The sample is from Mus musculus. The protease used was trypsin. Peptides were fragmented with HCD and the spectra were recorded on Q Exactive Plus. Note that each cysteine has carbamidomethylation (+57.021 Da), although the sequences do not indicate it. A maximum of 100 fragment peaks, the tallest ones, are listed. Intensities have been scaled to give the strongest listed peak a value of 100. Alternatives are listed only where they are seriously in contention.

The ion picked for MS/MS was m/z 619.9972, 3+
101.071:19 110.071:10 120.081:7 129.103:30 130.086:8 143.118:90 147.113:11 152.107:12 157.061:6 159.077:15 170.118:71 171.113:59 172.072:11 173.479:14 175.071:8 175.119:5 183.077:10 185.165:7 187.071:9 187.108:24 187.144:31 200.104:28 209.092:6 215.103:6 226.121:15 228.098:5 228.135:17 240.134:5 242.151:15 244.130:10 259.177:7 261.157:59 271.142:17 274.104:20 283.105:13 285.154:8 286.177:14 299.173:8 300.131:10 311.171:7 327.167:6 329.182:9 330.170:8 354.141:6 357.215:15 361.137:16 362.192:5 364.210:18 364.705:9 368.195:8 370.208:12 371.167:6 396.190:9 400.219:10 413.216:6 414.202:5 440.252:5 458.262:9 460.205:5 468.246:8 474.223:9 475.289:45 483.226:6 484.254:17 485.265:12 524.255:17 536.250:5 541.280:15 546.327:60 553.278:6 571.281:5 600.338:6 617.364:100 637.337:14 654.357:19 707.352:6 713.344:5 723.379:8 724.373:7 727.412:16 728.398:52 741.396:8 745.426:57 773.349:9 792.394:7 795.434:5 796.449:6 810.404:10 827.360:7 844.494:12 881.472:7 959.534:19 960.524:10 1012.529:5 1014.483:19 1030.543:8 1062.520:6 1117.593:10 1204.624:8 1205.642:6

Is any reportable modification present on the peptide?
Yes, namely hydroxyisobutyrylation on K16.

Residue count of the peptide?
Number of residues: 18.

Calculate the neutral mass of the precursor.
First m/z − 1.00728, then × 3: 1856.970 Da.

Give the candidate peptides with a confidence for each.
AVAQGNLSSADVQAAK(hib)NK (prob. 0.90)

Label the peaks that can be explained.
y1 at 147.113, y2 at 261.157, y3 at 475.289, y4 at 546.327, y5 at 617.364, y6 at 745.426, y7 at 844.494, y8 at 959.534, y9 at 1030.543, y10 at 1117.593, y11 at 1204.624, b2 at 171.113, b3 at 242.151, b4 at 370.208, b6 at 541.280, b7 at 654.357, b8 at 741.396, b11 at 1014.483, y1-H2O at 129.103, y1-NH3 at 130.086, y2-NH3 at 244.130, y3-NH3 at 458.262, y5-NH3 at 600.338, y6-NH3 at 728.398, y6-NH3^2 at 364.705, y9-H2O at 1012.529, b6-NH3 at 524.255, b7-NH3 at 637.337, b8-H2O at 723.379, b8-NH3 at 724.373, b9-H2O at 810.404, a2 at 143.118, internal-SS-H2O at 157.061, internal-SA at 159.077, internal-GN at 172.072, internal-SS at 175.071, internal-AD at 187.071, internal-DV-CO at 187.108, internal-AQ at 200.104, internal-DV at 215.103, internal-NL at 228.135, internal-QAA at 271.142, internal-SAD at 274.104, internal-GNL at 285.154, internal-AK(hib) at 286.177, internal-VAQ at 299.173, internal-QGN at 300.131, internal-K(hib)N at 329.182, internal-AAK(hib) at 357.215, internal-SSAD at 361.137, internal-AQGN at 371.167, internal-AK(hib)N at 400.219, internal-QGNL at 413.216, internal-ADVQ at 414.202, imm. Q at 101.071

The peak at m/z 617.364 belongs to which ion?
The ion observed at m/z 617.364 is y5. It represents the last 5 residues (AAKNK), charge 1+.

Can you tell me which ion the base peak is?
m/z: 617.364 | Ion: y5 | Description: the last 5 residues (AAKNK), charge 1+

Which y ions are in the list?
y1, y2, y3, y4, y5, y6, y7, y8, y9, y10 and y11.